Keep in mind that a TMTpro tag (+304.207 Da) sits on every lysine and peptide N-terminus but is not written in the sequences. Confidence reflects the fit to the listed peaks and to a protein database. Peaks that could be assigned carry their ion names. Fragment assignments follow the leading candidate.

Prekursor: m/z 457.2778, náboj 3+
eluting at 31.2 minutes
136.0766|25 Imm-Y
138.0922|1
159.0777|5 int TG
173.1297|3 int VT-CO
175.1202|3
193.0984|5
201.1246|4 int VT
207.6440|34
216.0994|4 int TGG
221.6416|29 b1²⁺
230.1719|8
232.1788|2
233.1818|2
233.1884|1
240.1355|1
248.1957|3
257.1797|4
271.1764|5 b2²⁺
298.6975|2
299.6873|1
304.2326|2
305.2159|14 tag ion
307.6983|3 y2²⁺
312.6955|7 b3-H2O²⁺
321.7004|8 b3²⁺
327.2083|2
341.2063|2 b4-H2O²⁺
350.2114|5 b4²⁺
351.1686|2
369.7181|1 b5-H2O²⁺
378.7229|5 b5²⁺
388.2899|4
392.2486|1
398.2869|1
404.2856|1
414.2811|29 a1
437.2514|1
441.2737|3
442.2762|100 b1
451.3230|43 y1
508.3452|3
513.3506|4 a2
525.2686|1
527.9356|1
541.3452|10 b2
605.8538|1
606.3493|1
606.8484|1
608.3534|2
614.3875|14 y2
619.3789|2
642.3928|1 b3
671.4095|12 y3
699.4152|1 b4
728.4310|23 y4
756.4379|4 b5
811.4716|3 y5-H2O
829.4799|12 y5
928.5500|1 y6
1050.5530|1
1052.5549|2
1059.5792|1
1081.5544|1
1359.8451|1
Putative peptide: HVTGGYK [0.99]
Molecular formula: C50[13C]14H102N12[15N]4O16; Share of listed intensity explained: 78%; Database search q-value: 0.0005; From protein: Sorting nexin-30 (Snx30, Q8CE50); Taxon: Mus musculus

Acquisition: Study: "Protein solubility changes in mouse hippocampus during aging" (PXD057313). Sample: Mus musculus. Sample details: run type: fraction series; material: hippocampus; fraction: 6. The protein sample was treated with trypsin for digestion. Instrument used: Orbitrap Exploris 480. Fragmentation used: HCD.